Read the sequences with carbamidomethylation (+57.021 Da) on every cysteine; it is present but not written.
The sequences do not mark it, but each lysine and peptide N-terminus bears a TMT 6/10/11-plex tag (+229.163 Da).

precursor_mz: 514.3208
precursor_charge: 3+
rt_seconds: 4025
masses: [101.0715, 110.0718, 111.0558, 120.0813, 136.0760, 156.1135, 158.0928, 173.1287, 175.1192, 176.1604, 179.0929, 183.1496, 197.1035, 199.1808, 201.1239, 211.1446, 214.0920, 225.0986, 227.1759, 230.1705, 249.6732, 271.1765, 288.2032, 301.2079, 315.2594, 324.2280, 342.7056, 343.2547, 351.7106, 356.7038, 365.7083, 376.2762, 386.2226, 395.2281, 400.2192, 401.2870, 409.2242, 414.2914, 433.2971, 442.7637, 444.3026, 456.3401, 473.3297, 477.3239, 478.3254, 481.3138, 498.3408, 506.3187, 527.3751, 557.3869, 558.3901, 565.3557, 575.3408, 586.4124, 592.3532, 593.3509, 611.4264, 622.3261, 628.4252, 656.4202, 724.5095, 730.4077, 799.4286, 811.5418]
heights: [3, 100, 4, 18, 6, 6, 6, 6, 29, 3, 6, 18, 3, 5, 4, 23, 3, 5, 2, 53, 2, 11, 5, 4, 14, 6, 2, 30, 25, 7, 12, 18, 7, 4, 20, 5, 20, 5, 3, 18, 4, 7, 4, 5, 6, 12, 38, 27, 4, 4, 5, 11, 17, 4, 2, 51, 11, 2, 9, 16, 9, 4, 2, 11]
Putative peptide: IYSHSLLPIIR
ID confidence: very high
Could also be: none
PTMs: only the fixed ones; Elemental formula: C70[13C]4H122N17[15N]O17; Explained intensity: 75%; Bond coverage: 10 of 10; Protein match: Trifunctional purine biosynthetic protein adenosine-3 (Gart, Q64737); Residues: 661-671; Species: Mus musculus
What each peak is: 110.07 (H immonium), 136.08 (Y immonium), 158.09 (y1-NH3), 173.13 (internal SL-CO), 175.12 (y1), 183.15 (internal LP-CO), 197.10 (internal SH-CO), 199.18 (internal LL-CO), 201.12 (internal SL), 211.14 (internal LP), 225.10 (internal SH), 227.18 (internal LL), 230.17 (cleaved tag), 249.67 (y4++), 271.18 (y2-NH3), 288.20 (y2), 315.26 (a1), 324.23 (internal LLP), 343.25 (b1), 356.70 (b4-H2O++), 365.71 (b4++), 400.22 (b5-H2O++), 401.29 (y3), 409.22 (b5++), 478.33 (a2), 481.31 (y4-NH3), 498.34 (y4), 506.32 (b2), 565.36 (a3), 575.34 (b3-H2O), 593.35 (b3), 611.43 (y5), 724.51 (y6), 730.41 (b4), 799.43 (b5-H2O), 811.54 (y7)

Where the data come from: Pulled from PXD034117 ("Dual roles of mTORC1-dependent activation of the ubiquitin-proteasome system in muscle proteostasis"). Biological source: Mus musculus. Experimental condition: material: skeletal muscle. Proteolysis was carried out with trypsin. The data come from Q Exactive HF.